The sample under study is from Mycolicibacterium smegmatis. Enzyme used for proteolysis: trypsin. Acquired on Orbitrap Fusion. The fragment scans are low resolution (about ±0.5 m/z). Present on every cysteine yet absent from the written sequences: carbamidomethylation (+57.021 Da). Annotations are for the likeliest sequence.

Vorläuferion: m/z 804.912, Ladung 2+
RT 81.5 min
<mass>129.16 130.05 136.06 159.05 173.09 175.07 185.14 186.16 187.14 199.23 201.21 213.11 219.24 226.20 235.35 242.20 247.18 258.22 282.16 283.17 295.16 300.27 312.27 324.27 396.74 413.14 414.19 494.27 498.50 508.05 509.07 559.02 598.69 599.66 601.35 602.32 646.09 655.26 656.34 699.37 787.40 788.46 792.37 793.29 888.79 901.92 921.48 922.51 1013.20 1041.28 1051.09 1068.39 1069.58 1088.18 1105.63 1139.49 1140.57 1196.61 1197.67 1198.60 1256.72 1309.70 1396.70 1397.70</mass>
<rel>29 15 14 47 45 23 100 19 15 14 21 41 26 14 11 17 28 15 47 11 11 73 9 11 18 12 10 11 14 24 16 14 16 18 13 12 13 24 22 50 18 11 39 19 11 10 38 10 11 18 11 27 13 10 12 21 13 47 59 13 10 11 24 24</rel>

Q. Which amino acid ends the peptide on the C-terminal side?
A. Arginine (R)

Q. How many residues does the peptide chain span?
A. Residues: 14.

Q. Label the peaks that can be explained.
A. 175.07: y1, 185.14: a2, 213.11: b2, 282.16: b3-H2O, 300.27: b3, 413.14: b4, 508.05: y4, 598.69: y10++, 655.26: y5, 792.37: y6, 793.29: y6 13C, 921.48: y7, 922.51: y7 13C, 1068.39: y8, 1069.58: y8 13C, 1139.49: y9, 1196.61: y10, 1309.70: y11, 1396.70: y12, 1397.70: y12 13C

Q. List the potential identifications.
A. IVSIGAFEHFGFER - 0.99

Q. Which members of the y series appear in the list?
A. y1, y4, y5, y6, y7, y8, y9, y10, y11 and y12.

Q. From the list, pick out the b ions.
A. b2, b3 and b4.